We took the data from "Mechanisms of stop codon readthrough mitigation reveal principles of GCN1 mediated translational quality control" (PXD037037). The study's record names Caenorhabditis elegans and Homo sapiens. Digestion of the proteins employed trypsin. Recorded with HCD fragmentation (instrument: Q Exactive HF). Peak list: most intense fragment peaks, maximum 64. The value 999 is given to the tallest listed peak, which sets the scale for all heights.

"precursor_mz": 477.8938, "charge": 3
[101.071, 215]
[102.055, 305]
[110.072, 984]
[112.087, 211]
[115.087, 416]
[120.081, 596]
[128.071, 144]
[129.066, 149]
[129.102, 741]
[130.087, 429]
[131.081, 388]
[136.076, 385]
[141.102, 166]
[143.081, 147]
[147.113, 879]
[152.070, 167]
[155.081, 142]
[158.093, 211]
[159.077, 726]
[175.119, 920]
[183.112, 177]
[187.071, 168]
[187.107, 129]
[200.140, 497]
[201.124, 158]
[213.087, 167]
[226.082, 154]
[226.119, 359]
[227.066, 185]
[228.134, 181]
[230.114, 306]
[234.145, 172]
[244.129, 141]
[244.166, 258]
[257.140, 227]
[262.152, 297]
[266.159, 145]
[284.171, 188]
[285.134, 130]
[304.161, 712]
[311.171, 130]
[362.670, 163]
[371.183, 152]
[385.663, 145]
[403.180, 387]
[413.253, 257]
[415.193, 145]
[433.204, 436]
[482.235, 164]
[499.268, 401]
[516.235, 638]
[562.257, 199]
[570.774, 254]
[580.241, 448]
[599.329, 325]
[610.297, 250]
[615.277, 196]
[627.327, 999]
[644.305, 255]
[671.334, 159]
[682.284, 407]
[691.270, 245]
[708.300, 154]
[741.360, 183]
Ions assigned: 175.119 y1, 304.161 y2, 433.204 y3, 580.241 y4, 708.300 y5, 403.180 y6(2+), 228.134 b2, 499.268 b4, 627.327 b5, 158.093 y1-NH3, 415.193 y3-H2O, 644.305 y5-CH4SO, 691.270 y5-NH3, 371.183 y6-CH4SO(2+), 482.235 b4-NH3, 610.297 b5-NH3, 200.140 a2, 599.329 a5, 101.071 imm(Q), 102.055 imm(E), 112.087 imm(R-NH3)
Assignment: NLRDQPQM[+15.9949]EER
Conf.: 99%
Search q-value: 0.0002; Protein: Vitellogenin-6 (vit-6, P18948); Organism: Caenorhabditis elegans; Precursor neutral mass: 1430.660 Da; Order not shown by the fragments: N1-L2, R3-D4